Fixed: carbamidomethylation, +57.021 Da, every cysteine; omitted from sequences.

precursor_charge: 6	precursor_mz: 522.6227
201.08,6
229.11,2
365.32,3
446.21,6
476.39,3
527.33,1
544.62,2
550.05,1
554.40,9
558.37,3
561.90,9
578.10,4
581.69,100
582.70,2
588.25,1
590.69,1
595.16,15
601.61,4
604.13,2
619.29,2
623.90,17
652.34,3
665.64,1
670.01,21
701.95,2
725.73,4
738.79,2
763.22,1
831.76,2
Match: DLVKAIDYYQRSLTEHRTPDILSRLK
Reliability: 60%
Lower-ranked matches: none in contention
Neutral mass: 3129.693 Da
Identified fragments:
- a2, 201.08
- b2, 229.11
- y6++, 365.32
- y14-H2O+++, 554.40

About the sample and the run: The sample originates from Schizosaccharomyces pombe OY26. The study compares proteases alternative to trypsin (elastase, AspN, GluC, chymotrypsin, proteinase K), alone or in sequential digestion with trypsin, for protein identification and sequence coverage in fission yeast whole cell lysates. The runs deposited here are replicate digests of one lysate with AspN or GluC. Sample details: strain: oy26; material: whole cell lysate; extract: in-gel digest with AspN. Enzyme used for proteolysis: Asp-N. Instrument used: LTQ Orbitrap Elite. Fragmentation used: CID. Fragment masses are of low resolution, good to about 0.5 m/z.